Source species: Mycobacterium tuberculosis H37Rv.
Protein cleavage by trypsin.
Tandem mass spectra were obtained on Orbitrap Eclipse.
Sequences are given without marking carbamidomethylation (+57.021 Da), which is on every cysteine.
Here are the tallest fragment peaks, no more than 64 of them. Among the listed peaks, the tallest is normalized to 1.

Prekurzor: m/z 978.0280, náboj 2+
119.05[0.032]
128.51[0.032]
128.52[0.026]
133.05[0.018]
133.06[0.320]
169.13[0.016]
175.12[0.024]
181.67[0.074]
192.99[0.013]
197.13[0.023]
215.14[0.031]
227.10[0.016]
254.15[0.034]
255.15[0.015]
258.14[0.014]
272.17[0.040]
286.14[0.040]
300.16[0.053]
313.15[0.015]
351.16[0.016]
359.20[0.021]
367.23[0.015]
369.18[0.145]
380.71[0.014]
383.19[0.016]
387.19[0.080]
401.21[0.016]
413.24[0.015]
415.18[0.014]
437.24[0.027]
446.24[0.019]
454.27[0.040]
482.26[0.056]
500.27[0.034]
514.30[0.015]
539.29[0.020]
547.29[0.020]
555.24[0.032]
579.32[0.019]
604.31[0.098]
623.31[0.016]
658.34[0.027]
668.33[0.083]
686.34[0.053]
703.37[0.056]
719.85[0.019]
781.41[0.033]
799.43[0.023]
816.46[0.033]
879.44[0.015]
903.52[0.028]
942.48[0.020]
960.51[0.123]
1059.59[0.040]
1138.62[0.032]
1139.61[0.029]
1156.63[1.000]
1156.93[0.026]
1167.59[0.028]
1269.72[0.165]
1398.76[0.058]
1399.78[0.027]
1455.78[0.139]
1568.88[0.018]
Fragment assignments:
- y1 +R, 175.12
- y2 +P, 272.17
- y3 +S, 359.20
- y4 +S, 446.24
- y5 +T, 547.29
- y6 +G, 604.31
- y7 +V, 703.37
- y8 +L, 816.46
- y10 +GS, 960.51
- y11 +V, 1059.59
- y12 +P, 1156.63
- y13 +L, 1269.72
- y14 +E, 1398.76
- y15 +G, 1455.78
- y16 +L, 1568.88
- b3 +DGL, 286.14
- b4 +T, 387.19
- b5 +L, 500.27
- b7 +GE, 686.34
- b8 +L, 799.43
- b12, 1139.61
- y2-NH3, 255.15
- y12-H2O, 1138.62
- b4-H2O, 369.18
- b5-H2O, 482.26
- b6-H2O, 539.29
- b7-H2O, 668.33
- b8-H2O, 781.41
- a3, 258.14
- a7, 658.34
- int(PV-CO), 169.13
- int(PV), 197.13
- int(LT), 215.14
- int(PVG), 254.15
- int(LGE), 300.16
- int(LPVG), 367.23
- int(LGEL), 413.24
- int(PVGSL), 454.27
Likeliest peptide: DGLTLGELPVGSLVGTSSPR - 99%
Chemical formula: C84H143N23O30 | Theoretical neutral mass: 1954.0371 Da | Mass error: +2.2 ppm | Intensity explained: 76% | Organism: Mycobacterium tuberculosis | Measured neutral mass: 1954.041 Da